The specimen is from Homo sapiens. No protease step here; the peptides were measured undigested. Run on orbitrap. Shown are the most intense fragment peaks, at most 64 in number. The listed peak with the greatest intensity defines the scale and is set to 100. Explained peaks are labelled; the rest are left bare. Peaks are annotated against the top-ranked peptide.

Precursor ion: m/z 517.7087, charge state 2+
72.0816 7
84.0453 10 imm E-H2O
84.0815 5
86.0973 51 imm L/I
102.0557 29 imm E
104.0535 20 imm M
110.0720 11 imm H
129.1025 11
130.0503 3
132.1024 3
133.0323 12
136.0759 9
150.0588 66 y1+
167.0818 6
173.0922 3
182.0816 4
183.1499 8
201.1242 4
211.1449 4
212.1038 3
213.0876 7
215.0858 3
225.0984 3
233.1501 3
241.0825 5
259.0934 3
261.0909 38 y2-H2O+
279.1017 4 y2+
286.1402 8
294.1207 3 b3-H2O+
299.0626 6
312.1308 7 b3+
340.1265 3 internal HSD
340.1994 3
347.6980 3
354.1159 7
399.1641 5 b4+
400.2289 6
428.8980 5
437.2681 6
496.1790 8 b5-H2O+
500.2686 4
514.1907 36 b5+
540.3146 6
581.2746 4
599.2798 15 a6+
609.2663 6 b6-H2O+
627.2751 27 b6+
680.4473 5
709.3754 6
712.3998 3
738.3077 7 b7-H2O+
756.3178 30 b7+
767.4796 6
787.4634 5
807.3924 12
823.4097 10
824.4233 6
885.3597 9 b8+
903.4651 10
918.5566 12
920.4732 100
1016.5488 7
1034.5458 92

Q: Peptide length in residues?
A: The peptide has 9 residues.

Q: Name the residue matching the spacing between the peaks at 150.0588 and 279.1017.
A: The gap equals 129.0429 and corresponds to glutamate (E), which has a residue mass of 129.0426.

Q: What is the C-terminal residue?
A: Methionine (M)

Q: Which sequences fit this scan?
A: SSHSDIEEM (confidence 99%)

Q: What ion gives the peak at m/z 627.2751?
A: That peak, m/z 627.2751, is b6+: the first 6 residues (SSHSDI), charge 1+.